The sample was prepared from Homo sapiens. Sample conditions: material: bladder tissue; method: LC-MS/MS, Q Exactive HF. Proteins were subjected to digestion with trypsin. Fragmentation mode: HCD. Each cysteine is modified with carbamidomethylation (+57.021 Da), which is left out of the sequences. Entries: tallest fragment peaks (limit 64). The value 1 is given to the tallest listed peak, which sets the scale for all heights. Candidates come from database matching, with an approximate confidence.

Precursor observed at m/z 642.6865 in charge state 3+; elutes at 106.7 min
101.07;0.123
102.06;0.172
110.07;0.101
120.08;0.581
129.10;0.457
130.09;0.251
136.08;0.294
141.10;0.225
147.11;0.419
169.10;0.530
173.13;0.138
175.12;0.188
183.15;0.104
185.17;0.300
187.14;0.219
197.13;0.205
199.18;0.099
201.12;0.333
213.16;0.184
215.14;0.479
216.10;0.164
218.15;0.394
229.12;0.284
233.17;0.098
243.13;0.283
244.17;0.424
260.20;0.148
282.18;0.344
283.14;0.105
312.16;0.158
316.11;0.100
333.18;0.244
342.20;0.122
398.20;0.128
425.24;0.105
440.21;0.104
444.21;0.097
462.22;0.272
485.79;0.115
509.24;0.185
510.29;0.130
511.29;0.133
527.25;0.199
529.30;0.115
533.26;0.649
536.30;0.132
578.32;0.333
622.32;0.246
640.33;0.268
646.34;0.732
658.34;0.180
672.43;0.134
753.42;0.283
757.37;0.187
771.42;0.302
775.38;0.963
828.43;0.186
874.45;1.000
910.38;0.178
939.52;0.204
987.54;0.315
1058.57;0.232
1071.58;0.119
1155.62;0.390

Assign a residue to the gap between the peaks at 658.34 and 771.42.
The spacing of 113.08 matches leucine or isoleucine (L/I), whose residue mass is 113.08.

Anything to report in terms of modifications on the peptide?
Yes, namely deamidation on Q1.

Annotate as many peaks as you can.
m/z 147.11: y1 +K
m/z 218.15: y2 +A
m/z 333.18: y3 +D
m/z 462.22: y4 +E
m/z 533.26: y5 +A
m/z 646.34: y6 +L
m/z 775.38: y7 +E
m/z 874.45: y8 +V
m/z 987.54: y9 +I
m/z 1058.57: y10 +A
m/z 1155.62: y11 +P
m/z 578.32: y11^2
m/z 243.13: b2 +Q[Deamidated]L
m/z 658.34: b6
m/z 771.42: b7 +L
m/z 939.52: b9 +PA
m/z 129.10: y1-H2O
m/z 130.09: y1-NH3
m/z 201.12: y2-NH3
m/z 444.21: y4-H2O
m/z 757.37: y7-H2O
m/z 312.16: b3-H2O
m/z 440.21: b4-H2O
m/z 527.25: b5-H2O
m/z 640.33: b6-H2O
m/z 753.42: b7-H2O
m/z 102.06: a1
m/z 215.14: a2
m/z 141.10: int. PA-CO
m/z 169.10: int. PA
m/z 185.17: int. IV-CO
m/z 213.16: int. IV
m/z 216.10: int. SQ
m/z 229.12: int. VE
m/z 282.18: int. LPA
m/z 316.11: int. AED
m/z 342.20: int. IVE
m/z 510.29: int. PAIVE
m/z 101.07: Q immonium

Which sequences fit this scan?
Q[Deamidated]LSQSLLPAIVELAEDAK
Conf.: probable

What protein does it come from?
Serine/threonine-protein phosphatase 2A 65 kDa regulatory subunit A alpha isoform (PPP2R1A, P30153), residues 399 to 416; number of other genes with the same peptide: 1.

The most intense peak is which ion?
The signal at m/z 874.45 corresponds to y8, namely the last 8 residues (VELAEDAK), charge 1+.

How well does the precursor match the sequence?
Theoretical m/z 642.6859; mass error +1.0 ppm.